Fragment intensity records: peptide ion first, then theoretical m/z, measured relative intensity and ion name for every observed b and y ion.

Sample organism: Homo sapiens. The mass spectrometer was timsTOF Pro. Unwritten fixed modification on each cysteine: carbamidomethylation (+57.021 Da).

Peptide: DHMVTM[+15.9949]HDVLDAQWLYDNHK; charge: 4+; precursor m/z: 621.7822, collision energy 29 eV
253.093=36 b2, 384.134=26 b3
483.202=54 b4, 492.189=42 b8++
513.242=59 y4, 541.723=64 b9++
552.267=52 y8++, 584.250=45 b5
598.265=51 b10++, 655.779=6 b11++
676.305=100 y5, 691.297=40 b12++
751.375=62 y12++, 755.327=43 b13++
789.389=10 y6, 808.889=28 y13++
848.366=27 b14++, 868.344=34 b7
975.468=28 y7, 986.440=58 b16++
1082.439=24 b9, 1195.523=5 b10

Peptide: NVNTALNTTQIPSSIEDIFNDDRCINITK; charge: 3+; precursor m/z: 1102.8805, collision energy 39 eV
328.162=99 b3, 429.209=64 b4
613.330=79 b6, 624.804=100 y10++
828.421=52 b8, 929.469=74 b9
1069.015=34 y18++, 1125.557=20 y19++
1170.611=22 b11, 1240.110=63 y21++
1290.634=21 y22++

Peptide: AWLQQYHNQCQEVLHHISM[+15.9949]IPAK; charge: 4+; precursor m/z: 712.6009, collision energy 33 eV
258.124=100 b2, 315.203=44 y3
371.208=29 b3, 499.266=5 b4
525.282=37 y9++, 581.824=18 y10++
662.354=33 y6, 695.879=26 y12++
775.438=23 y7, 839.924=11 y14++
903.953=28 y15++, 912.497=27 y8
1049.556=33 y9

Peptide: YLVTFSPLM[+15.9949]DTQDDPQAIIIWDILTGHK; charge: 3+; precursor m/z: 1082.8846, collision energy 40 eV
277.155=100 b2, 376.223=66 b3
477.271=92 b4, 624.339=58 b5
711.371=57 b6, 808.424=39 b7
969.515=59 y8, 1082.599=51 y9
1308.767=57 y11, 1312.157=76 y23++

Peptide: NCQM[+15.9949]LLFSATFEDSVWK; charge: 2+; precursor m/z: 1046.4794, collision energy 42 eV
333.192=89 y2, 550.175=25 b4
634.320=79 y5, 663.259=54 b5
763.362=68 y6, 776.343=71 b6
923.411=59 b7, 1011.478=56 y8
1082.515=45 y9, 1169.547=100 y10
1316.616=81 y11, 1429.700=51 y12

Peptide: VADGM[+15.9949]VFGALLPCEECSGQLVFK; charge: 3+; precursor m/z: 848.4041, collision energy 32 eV
294.181=15 y2, 393.250=45 y3
490.197=37 b5, 506.334=22 y4
534.263=11 y9++, 589.265=17 b6
598.784=30 y10++, 634.392=17 y5
691.414=20 y6, 727.326=100 y12++
736.333=14 b7, 778.446=21 y7
783.868=25 y13++, 793.355=14 b8
864.392=36 b9, 938.476=25 y8
977.476=17 b10, 977.974=21 y17++
1067.519=4 y9, 1090.560=20 b11
1196.562=13 y10

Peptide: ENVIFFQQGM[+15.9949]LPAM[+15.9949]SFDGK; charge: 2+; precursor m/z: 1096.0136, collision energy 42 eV
244.093=100 b2, 343.161=45 b3
456.245=73 b4, 466.230=64 y4
553.262=42 y5, 603.314=53 b5
700.297=33 y6, 750.382=18 b6
771.334=6 y7, 868.387=55 y8
878.441=29 b7, 981.471=47 y9
1006.499=72 b8, 1063.521=57 b9
1185.528=6 y11, 1313.586=69 y12
1323.640=33 b11, 1441.645=49 y13